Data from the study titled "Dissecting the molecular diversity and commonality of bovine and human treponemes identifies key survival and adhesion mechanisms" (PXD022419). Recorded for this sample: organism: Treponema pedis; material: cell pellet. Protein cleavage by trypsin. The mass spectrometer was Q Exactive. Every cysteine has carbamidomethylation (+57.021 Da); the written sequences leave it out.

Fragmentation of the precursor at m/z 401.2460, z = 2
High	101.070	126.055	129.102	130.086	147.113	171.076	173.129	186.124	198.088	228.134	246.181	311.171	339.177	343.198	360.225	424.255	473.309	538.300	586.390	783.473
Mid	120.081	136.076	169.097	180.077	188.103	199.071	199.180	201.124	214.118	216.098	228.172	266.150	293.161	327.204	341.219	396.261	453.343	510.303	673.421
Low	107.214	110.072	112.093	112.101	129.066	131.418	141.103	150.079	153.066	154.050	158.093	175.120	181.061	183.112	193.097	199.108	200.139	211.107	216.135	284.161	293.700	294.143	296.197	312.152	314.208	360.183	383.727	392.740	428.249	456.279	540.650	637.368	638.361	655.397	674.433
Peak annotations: 147.113 [y1 +K], 246.181 [y2 +V], 360.225 [y3 +N], 473.309 [y4 +L], 586.390 [y5 +L], 293.700 [y5^2], 673.421 [y6 +S], 216.098 [b2 +QS], 129.102 [y1-H2O], 130.086 [y1-NH3], 228.172 [y2-H2O], 343.198 [y3-NH3], 456.279 [y4-NH3], 198.088 [b2-H2O], 199.071 [b2-NH3], 311.171 [b3-H2O], 312.152 [b3-NH3], 424.255 [b4-H2O], 538.300 [b5-H2O], 637.368 [b6-H2O], 101.070 [a1], 188.103 [a2], 173.129 [internal SL-CO], 183.112 [internal SL-H2O], 186.124 [internal NV-CO], 200.139 [internal LN-CO], 201.124 [internal SL], 214.118 [internal NV], 228.134 [internal LN], 296.197 [internal SLL-H2O], 314.208 [internal SLL], 327.204 [internal LNV], 341.219 [internal LLN], 428.249 [internal SLLN]
Putative peptide: QSLLNVK 99%
Chemical formula: C35H64N10O11 | Precursor error: +2.3 ppm | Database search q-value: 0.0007 | Protein match: Endoribonuclease L-PSP (TPE_0422, S5ZY40) | Location: 52-58 | Order not shown by the fragments: none